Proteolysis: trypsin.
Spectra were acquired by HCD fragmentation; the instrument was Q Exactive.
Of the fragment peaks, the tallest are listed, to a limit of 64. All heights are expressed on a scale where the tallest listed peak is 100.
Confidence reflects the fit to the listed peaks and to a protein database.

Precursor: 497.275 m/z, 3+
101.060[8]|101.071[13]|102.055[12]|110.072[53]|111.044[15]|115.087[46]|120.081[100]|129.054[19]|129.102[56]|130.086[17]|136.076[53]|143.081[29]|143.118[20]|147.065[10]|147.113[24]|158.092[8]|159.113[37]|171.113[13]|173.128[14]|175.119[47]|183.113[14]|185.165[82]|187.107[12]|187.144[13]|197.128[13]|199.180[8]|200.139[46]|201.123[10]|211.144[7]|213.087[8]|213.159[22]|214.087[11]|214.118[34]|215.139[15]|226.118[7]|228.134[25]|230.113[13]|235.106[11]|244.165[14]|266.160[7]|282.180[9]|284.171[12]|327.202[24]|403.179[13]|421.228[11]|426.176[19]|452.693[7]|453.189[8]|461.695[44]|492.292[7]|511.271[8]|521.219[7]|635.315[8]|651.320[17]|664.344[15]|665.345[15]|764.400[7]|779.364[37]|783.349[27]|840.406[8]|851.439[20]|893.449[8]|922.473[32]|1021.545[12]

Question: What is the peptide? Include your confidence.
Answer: AAVNLVASLTEHHK
Certainty: 99%

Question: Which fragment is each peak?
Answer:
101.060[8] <none>|101.071[13] <none>|102.055[12] <Imm-E>|110.072[53] <Imm-H>|111.044[15] <none>|115.087[46] <a2>|120.081[100] <none>|129.054[19] <none>|129.102[56] <y1-H2O>|130.086[17] <y1-NH3>|136.076[53] <none>|143.081[29] <b2>|143.118[20] <none>|147.065[10] <none>|147.113[24] <y1>|158.092[8] <none>|159.113[37] <none>|171.113[13] <none>|173.128[14] <none>|175.119[47] <none>|183.113[14] <none>|185.165[82] <none>|187.107[12] <none>|187.144[13] <none>|197.128[13] <none>|199.180[8] <none>|200.139[46] <none>|201.123[10] <none>|211.144[7] <none>|213.087[8] <none>|213.159[22] <none>|214.087[11] <none>|214.118[34] <none>|215.139[15] <none>|226.118[7] <none>|228.134[25] <none>|230.113[13] <none>|235.106[11] <none>|244.165[14] <none>|266.160[7] <y2-H2O>|282.180[9] <none>|284.171[12] <y2>|327.202[24] <int(VNL)>|403.179[13] <none>|421.228[11] <y3>|426.176[19] <none>|452.693[7] <none>|453.189[8] <none>|461.695[44] <none>|492.292[7] <none>|511.271[8] <y9++>|521.219[7] <none>|635.315[8] <none>|651.320[17] <y5>|664.344[15] <none>|665.345[15] <none>|764.400[7] <y6>|779.364[37] <none>|783.349[27] <none>|840.406[8] <none>|851.439[20] <y7>|893.449[8] <none>|922.473[32] <y8>|1021.545[12] <y9>